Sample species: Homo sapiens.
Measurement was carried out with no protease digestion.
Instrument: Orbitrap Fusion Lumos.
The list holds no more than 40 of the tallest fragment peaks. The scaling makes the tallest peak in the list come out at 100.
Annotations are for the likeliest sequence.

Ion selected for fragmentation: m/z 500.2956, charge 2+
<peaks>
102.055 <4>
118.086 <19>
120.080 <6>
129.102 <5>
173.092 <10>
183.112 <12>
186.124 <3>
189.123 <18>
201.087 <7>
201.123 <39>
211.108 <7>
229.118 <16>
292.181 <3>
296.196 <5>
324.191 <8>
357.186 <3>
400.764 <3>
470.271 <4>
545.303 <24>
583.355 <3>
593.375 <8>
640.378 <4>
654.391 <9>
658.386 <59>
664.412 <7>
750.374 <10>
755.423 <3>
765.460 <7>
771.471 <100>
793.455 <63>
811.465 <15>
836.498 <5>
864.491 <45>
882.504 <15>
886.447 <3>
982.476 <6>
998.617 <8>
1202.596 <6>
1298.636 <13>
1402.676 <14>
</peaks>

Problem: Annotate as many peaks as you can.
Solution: 771.471 is y7, 793.455 is b7-H2O, 658.386 is y6, 864.491 is b8-H2O, 201.123 is a2, 545.303 is y5, 118.086 is y1, 189.123 is y2, 229.118 is b2, 882.504 is b8, 811.465 is b7, 173.092 is AE-CO internal, 593.375 is b5-H2O, 324.191 is b3-H2O, 664.412 is b6-H2O, 211.108 is b2-H2O, 201.087 is AE internal, 470.271 is LRAE internal, 640.378 is y6-H2O, 102.055 is a1, 357.186 is RAE internal

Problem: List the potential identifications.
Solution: EVILRAEAV
Match probability: 0.99
Alternative assignments: none found

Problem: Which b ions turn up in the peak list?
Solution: b2, b7 and b8.